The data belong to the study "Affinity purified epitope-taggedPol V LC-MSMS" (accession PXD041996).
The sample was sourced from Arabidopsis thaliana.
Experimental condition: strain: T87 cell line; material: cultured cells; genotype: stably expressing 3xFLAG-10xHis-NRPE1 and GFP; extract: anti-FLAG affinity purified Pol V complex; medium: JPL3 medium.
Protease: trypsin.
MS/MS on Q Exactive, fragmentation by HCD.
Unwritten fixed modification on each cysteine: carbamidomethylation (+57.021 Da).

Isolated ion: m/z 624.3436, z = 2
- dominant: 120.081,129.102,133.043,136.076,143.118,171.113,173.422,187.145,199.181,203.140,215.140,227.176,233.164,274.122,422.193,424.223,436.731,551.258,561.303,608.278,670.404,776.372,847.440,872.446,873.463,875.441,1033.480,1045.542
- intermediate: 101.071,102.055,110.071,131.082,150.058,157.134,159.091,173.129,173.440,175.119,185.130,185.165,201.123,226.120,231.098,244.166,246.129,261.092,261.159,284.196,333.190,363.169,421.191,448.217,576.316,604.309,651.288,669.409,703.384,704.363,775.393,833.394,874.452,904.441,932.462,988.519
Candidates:
1. GDIHQGPAVLGLA 50%
2. GDIHQGPAVIGLA 50%
These differ only by I and L, which have the same mass.
Identified fragments (top candidate): 101.071 (Q immonium), 110.071 (H immonium), 185.130 (y2-H2O), 203.140 (y2), 551.258 (b5), 608.278 (b6), 776.372 (b8), 847.440 (a9), 875.441 (b9), 988.519 (b10), 1045.542 (b11)